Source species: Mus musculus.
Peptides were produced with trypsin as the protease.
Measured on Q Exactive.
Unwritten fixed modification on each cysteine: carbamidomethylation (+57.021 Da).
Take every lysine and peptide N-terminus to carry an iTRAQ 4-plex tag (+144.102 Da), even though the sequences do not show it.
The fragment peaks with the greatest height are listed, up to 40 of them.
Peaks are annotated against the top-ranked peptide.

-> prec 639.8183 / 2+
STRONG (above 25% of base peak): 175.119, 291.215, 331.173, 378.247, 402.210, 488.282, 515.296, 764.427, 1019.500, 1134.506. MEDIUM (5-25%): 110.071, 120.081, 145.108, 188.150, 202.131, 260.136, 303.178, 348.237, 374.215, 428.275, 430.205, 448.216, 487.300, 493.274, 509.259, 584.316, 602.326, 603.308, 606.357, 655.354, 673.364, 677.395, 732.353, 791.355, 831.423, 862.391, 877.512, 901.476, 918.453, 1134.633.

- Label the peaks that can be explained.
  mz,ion
175.119,y1 +R
488.282,y4 +ALE
603.308,y5 +D
732.353,y6 +E
831.423,y7 +V
918.453,y8 +S
1019.500,y9 +T
260.136,b1 +D
448.216,b3 +TS
791.355,b6 +VED
862.391,b7 +A
430.205,b3-H2O
145.108,cleaved tag

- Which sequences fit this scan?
  1. DTSVEDALER, 99%

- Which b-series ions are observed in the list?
  b1, b3, b6 and b7.

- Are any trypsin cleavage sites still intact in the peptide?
  No.